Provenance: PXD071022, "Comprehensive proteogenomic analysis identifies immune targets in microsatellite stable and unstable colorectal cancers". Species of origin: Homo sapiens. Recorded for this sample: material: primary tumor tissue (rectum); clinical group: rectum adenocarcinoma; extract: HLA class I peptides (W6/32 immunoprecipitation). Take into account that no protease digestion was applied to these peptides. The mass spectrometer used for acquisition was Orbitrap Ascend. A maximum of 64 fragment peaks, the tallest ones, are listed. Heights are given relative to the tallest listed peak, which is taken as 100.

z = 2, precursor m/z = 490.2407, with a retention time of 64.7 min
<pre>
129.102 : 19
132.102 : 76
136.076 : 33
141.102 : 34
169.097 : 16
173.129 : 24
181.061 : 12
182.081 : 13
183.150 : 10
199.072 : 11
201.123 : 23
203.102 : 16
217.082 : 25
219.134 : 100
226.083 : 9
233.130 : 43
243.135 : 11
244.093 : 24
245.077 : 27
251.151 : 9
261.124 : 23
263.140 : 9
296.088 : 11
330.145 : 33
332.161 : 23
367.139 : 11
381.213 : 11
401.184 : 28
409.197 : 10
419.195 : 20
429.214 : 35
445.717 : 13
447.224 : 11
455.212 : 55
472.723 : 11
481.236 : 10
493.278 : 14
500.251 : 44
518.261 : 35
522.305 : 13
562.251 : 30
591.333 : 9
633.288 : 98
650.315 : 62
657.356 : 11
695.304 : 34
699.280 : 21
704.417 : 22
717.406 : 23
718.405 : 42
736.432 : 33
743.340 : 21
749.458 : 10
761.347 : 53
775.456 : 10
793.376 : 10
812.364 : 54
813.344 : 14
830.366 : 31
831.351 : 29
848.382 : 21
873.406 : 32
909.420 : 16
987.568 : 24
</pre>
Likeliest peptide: APYSVDQSL
Confidence: almost certain, 98%
Elemental formula: C43H66N10O16
Calculated mass: 978.4658 Da
Precursor mass error: +1.0 ppm
Intensity explained: 50%
Bonds covered: 7 of 8
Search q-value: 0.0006
From protein: MAD2L1-binding protein (MAD2L1BP, Q15013)
Position in protein: 173-181
Residues whose order the peaks leave open: A1-P2
Assigned peaks:
132.102 → y1
136.076 → Y immonium
141.102 → a2
169.097 → b2
201.123 → y2-H2O
219.134 → y2
233.130 → internal PY-CO
244.093 → internal DQ
261.124 → internal PY
332.161 → b3
401.184 → b4-H2O
419.195 → b4
447.224 → internal PYSV
481.236 → p-H2O(2+)
500.251 → b5-H2O
518.261 → b5
562.251 → internal PYSVD
633.288 → b6
743.340 → b7-H2O
761.347 → b7
793.376 → y7-H2O
830.366 → b8-H2O
831.351 → b8-NH3
848.382 → b8